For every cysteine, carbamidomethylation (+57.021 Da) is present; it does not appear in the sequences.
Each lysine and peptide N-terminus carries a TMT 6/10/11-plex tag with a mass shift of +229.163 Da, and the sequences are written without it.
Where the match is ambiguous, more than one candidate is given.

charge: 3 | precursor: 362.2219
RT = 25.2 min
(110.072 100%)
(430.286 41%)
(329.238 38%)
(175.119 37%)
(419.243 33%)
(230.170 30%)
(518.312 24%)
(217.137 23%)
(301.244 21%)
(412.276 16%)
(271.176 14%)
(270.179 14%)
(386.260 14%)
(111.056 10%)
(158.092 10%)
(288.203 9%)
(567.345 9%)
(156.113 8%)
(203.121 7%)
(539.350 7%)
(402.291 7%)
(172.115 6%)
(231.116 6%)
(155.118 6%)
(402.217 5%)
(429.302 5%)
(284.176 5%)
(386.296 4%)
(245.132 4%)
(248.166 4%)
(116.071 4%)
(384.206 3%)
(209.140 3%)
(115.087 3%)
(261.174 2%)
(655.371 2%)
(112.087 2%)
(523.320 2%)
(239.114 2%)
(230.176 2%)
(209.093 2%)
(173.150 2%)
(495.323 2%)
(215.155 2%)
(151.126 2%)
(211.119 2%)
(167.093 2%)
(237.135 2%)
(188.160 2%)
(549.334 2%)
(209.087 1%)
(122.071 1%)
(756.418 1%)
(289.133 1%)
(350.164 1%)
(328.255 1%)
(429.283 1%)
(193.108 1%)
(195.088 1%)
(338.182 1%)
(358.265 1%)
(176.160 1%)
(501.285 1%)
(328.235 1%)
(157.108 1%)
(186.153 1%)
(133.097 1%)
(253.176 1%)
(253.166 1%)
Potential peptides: {"VTHVMIR": "99%"}
PTMs: only the fixed ones
Chemical formula: C45[13C]4H86N13[15N]O11S
Calculated monoisotopic mass: 1083.6426 Da
Error: +1.2 ppm
Matched intensity: 80%
Bonds covered: 6 of 6
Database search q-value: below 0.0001
Source protein: Tyrosine-protein phosphatase non-receptor type 11 (PTPN11, Q06124)
Residues: 167-173
Taxon: Homo sapiens
Precursor neutral mass: 1083.644 Da
Order not fixed by the main ion series: none
Annotation:
175.119 → y1
288.203 → y2
419.243 → y3
518.312 → y4
655.371 → y5
756.418 → y6
329.238 → b1
430.286 → b2
567.345 → b3
284.176 → b3++
157.108 → y1-H2O
158.092 → y1-NH3
271.176 → y2-NH3
402.217 → y3-NH3
501.285 → y4-NH3
412.276 → b2-H2O
549.334 → b3-H2O
301.244 → a1
402.291 → a2
539.350 → a3
203.121 → VM-CO internal
209.140 → HV-CO internal
211.119 → TH-CO internal
217.137 → MI-CO internal
231.116 → VM internal
237.135 → HV internal
239.114 → TH internal
245.132 → MI internal
338.182 → THV internal
110.072 → H immonium
112.087 → R-NH3 immonium
230.170 → tag ion

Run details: The sample analysed here came from Homo sapiens. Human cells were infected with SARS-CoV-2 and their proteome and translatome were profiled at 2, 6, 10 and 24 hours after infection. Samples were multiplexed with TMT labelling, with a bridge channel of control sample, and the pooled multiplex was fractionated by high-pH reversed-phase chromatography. The protein sample was treated with trypsin for digestion. Instrument = Q Exactive HF; fragmentation = HCD.